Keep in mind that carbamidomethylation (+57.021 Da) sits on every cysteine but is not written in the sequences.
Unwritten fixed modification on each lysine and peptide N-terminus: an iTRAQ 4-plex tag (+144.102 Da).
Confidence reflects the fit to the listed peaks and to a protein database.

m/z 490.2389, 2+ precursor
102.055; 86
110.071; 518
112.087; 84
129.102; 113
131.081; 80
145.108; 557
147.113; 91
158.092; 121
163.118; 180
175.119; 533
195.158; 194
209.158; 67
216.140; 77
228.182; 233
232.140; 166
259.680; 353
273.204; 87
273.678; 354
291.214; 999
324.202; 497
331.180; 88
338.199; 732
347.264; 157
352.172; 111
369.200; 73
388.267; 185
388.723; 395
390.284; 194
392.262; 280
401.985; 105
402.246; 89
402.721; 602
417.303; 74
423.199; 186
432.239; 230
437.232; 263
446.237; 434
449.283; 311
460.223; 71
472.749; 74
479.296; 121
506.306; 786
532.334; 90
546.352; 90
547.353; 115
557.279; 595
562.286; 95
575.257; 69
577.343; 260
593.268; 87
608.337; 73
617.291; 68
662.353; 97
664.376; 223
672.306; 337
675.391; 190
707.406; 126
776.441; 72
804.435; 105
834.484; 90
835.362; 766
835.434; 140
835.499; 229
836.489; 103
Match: YDSTHGR (99%)
Modifications: only the fixed ones
Precursor mass error: -0.9 ppm
Explained intensity: 22%
Protein match: Glyceraldehyde-3-phosphate dehydrogenase, testis-specific (Gapdhs, Q64467)
Location: 152-158
Precursor neutral mass: 978.463 Da
Assigned peaks: immonium H at 110.071 | immonium R-NH3 at 112.087 | cleaved tag at 145.108 | y1-NH3 at 158.092 | y1 at 175.119 | y2 at 232.140 | y3-NH3 at 352.172 | y3 at 369.200 | b2 at 423.199 | y5 at 557.279 | b4-H2O at 593.268 | y6 at 672.306

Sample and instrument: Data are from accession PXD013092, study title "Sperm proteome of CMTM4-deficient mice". Sample source (organism): Mus musculus. Sample conditions: material: sperm; itraq mix: Cmtm4 knockout and wild type. Protease used: trypsin. Measurements were performed with Q Exactive as the instrument.